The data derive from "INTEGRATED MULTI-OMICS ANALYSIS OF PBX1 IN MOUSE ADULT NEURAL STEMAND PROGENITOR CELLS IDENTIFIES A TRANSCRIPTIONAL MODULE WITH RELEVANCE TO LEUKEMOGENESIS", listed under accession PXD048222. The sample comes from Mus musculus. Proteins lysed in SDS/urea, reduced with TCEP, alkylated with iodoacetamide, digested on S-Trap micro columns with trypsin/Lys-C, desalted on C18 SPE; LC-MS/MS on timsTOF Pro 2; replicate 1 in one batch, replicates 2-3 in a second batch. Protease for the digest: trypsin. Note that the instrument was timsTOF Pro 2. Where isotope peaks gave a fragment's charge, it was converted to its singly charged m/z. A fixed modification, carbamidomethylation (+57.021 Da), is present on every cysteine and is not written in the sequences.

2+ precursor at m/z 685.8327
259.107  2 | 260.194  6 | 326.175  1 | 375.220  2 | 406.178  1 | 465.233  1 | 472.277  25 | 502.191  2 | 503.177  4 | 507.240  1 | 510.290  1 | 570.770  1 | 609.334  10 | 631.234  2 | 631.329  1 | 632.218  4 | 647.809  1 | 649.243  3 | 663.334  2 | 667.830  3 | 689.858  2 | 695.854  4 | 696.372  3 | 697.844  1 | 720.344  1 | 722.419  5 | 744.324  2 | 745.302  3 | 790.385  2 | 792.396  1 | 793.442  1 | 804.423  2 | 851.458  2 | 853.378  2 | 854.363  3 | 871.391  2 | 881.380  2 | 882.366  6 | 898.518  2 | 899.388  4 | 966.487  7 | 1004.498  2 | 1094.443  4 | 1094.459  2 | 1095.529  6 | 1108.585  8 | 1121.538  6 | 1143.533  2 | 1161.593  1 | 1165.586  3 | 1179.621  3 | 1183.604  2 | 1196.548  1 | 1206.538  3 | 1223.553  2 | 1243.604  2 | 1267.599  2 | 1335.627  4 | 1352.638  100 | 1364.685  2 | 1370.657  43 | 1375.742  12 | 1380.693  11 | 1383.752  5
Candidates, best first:
1. QFEDELHPDLK (0.99)
Elemental formula: C61H91N15O21
Matched intensity: 42%
Cleavages seen: 8 of 10
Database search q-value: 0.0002
Protein: Peptidyl-prolyl cis-trans isomerase-like 1 (Ppil1, Q9D0W5)
Marked peaks: 260.19 is y2, 375.22 is y3, 472.28 is y4, 609.33 is y5, 722.42 is y6, 851.46 is y7, 966.49 is y8, 1095.53 is y9, 649.24 is b5, 899.39 is b7, 259.11 is b2-NH3, 502.19 is b4-H2O, 503.18 is b4-NH3, 631.23 is b5-H2O, 632.22 is b5-NH3, 744.32 is b6-H2O, 745.30 is b6-NH3, 881.38 is b7-H2O, 882.37 is b7-NH3, 1094.44 is b9-NH3, 1206.54 is b10-H2O, 871.39 is a7, 1370.66 is p